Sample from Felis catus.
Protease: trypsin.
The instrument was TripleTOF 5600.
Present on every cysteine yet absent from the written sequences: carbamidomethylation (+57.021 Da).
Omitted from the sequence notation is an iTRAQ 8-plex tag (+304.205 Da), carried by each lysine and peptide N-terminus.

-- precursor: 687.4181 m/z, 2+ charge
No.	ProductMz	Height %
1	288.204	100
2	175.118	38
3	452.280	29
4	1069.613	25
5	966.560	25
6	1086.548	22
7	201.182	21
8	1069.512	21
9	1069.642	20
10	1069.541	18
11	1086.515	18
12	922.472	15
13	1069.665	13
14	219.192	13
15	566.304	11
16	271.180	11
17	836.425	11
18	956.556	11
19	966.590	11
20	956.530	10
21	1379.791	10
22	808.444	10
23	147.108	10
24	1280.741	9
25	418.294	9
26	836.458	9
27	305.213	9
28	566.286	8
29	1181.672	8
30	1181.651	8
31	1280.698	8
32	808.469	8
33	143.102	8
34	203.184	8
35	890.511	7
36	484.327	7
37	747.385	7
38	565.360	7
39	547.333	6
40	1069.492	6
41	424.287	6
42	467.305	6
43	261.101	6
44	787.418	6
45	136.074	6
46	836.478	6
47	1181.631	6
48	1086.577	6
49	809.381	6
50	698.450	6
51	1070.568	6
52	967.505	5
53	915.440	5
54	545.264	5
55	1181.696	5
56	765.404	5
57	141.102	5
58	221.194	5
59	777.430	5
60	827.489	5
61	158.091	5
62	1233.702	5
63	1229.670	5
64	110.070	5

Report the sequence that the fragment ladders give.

The uncharged mass of the precursor at m/z 687.4181 (2+) is 1372.822 Da.

Stepping through the y ions from the C-terminus, beginning from water plus a proton (19.018):
y1 175.118: +156.100 = R
y2 288.204: +113.086 = L/I
y4 484.327: +196.123 = a gap that could be P + V
y6 698.450: +214.123 = a gap that could be L/I + T
y7 827.489: +129.039 = E
y8 956.530: +129.041 = E
Mass difference, last y ion to MH+: 417.30 = L/I with the terminal +304.21

Series: b; read from: N-terminus; start: a proton (1.007):
b1 418.294: +417.287 = L/I with the terminal +304.21
b2 547.333: +129.039 = E
b4 777.430: +230.097 = a gap that could be E + T, or M + V
b5 890.511: +113.081 = L/I

The complement of y 698.450 lies 101.04 from b 777.430: T

The steps fix LEETL<gap 196.123>LR, where a mass stands for residues that they leave open. Each L may be isoleucine.

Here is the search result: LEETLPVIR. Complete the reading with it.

196.123: PV, 196.121 by calculation
Peptide mass: 1372.823 Da (calculated).

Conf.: 99%
Explained peaks: 175.118 [y(1)], 288.204 [y(2)], 484.327 [y(4)], 698.450 [y(6)], 827.489 [y(7)], 956.530 [y(8)], 418.294 [b(1)], 547.333 [b(2)], 777.430 [b(4)], 890.511 [b(5)], 158.091 [y(1)-NH3], 271.180 [y(2)-NH3], 467.305 [y(4)-NH3], 1181.696 [b(8)-H2O], 305.213 [whole tag]